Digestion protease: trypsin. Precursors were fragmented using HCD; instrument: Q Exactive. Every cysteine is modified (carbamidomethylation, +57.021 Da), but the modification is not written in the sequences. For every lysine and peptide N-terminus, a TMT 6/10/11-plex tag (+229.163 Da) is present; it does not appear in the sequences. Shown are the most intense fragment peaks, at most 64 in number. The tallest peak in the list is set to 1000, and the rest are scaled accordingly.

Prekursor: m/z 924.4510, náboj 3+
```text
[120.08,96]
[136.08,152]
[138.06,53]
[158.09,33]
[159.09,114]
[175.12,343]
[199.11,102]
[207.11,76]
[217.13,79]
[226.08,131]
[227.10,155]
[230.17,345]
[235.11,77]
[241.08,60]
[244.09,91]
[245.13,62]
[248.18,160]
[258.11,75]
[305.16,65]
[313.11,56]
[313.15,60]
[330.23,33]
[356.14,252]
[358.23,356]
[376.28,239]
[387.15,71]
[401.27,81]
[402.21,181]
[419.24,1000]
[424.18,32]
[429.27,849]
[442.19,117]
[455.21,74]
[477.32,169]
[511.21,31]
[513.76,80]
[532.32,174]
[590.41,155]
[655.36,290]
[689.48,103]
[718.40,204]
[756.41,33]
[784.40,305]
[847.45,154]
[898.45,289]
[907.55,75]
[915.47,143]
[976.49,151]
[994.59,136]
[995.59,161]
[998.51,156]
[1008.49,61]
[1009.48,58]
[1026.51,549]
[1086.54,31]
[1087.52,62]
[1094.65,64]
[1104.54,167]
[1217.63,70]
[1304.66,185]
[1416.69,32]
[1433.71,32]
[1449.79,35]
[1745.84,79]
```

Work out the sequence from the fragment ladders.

The 3+ precursor ion, m/z 924.4510, has neutral mass 2770.331 Da.

y ions in order from the C-terminus, measured from water plus a proton (19.018):
y1 175.12: +156.10 = R
y3 419.24: +244.12 = possibly F + P, or L/I + M
y4 532.32: +113.08 = L/I
y5 718.40: +186.08 = W
y6 847.45: +129.05 = E
y7 976.49: +129.04 = E
y8 1104.54: +128.05 = Q
y9 1217.63: +113.09 = L/I
y10 1304.66: +87.03 = S
y11 1433.71: +129.05 = E
y? 1745.84: +312.13 = a gap that this step does not resolve
Spacing between the final y ion and MH+: 1025.50 = a gap that this step does not resolve

b ions in order from the N-terminus, measured from a proton (1.007):
b1 358.23: +357.22 = Q with the terminal +229.16
b2 429.27: +71.04 = A
b4 655.36: +226.09 = possibly E + P
b5 784.40: +129.04 = E
b6 898.45: +114.05 = N
b7 1026.51: +128.06 = Q

What the steps support is QA<226.09>ENQ<312.13>ESLQEEWL<244.12>R; they leave the rest open. Mass does not tell L from I, so L stands for either.

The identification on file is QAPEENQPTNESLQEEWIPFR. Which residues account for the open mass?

- PE: calculated 226.095, observed 226.09
- PTN: calculated 312.143, observed 312.13
- PF: calculated 244.121, observed 244.12
Peptide mass: 2770.340 Da (calculated).

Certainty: very high, 99%
Assigned peaks: y1 175.12, y3 419.24, y4 532.32, y5 718.40, y6 847.45, y7 976.49, y8 1104.54, y9 1217.63, y10 1304.66, y11 1433.71, y14 1745.84, b1 358.23, b2 429.27, b4 655.36, b5 784.40, b6 898.45, b7 1026.51, y1-NH3 158.09, y2-NH3 305.16, y3-NH3 402.21, y8-H2O 1086.54, y8-NH3 1087.52, b7-H2O 1008.49, b7-NH3 1009.48, a1 330.23, a2 401.27, a5 756.41, a7 998.51, int PT 199.11, int PF-CO 217.13, int EN-H2O 226.08, int PE 227.10, int EN 244.09, int PF 245.13, int QE 258.11, int PTN 313.15, int PEE 356.14, int QEE 387.15, int PTNE 442.19, imm. F 120.08, imm. W 159.09, tag ion 230.17